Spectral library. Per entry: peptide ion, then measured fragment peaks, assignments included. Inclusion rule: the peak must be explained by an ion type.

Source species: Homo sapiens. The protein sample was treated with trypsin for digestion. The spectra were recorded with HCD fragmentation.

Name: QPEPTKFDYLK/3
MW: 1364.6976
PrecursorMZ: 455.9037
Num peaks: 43
120.08 30 Imm-F
129.10 100 y(1)-H2O+
130.09 49 y(1)-NH3+
136.08 32 Imm-Y
147.11 54 y(1)+
171.11 13 int PT-CO
181.10 50 int PT-H2O
199.11 14 int PT
208.11 64 b(2)-H2O+
209.09 44 b(2)-NH3+
212.14 6 int TK-H2O
227.10 6 int PE
230.15 14 int TK
235.11 4 int FD-CO
242.18 6 y(2)-H2O+
251.10 10 int DY-CO
260.20 20 y(2)+
263.10 9 int FD
279.10 11 int DY
327.20 8 int PTK
337.15 39 b(3)-H2O+
338.13 18 b(3)-NH3+
405.71 7 b(7)-H2O++
407.23 6 y(6)++
423.26 43 y(3)+
426.16 24 int FDY
449.90 23 precursor-H2O+++
457.75 8 y(7)++
463.22 15 b(8)-H2O++
506.28 38 y(8)++
535.25 20 b(5)-H2O+
538.29 31 y(4)+
544.75 5 b(9)-H2O++
545.26 6 b(9)-H2O++ M+1
561.79 21 y(9)-H2O++
589.30 8 int PTKFD
663.34 13 b(6)-H2O+
667.35 8 y(5)-H2O+
685.35 61 y(5)+
752.36 5 int PTKFDY
813.45 19 y(6)+
914.49 14 y(7)+
925.44 7 b(8)-H2O+
How sure: firm

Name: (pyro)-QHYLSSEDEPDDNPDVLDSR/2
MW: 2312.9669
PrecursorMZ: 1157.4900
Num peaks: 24
221.10 8 a(2)+
249.10 66 b(2)+
262.15 67 y(2)+
377.18 18 y(3)+
412.16 100 b(3)+
490.26 20 y(4)+
497.25 24 a(4)+
525.24 41 b(4)+
589.33 24 y(5)+
594.27 27 b(5)-H2O+
612.28 31 b(5)+
801.40 37 y(7)+
915.45 35 y(8)+
943.37 26 b(8)+
1030.48 16 y(9)+
1072.41 31 b(9)+
1148.47 6 precursor-H2O++
1225.53 6 y(11)-NH3+
1242.55 85 y(11)+
1284.49 5 b(11)+
1486.63 8 y(13)+
1513.57 8 b(13)+
1702.69 21 y(15)+
1789.73 23 y(16)+
How sure: firm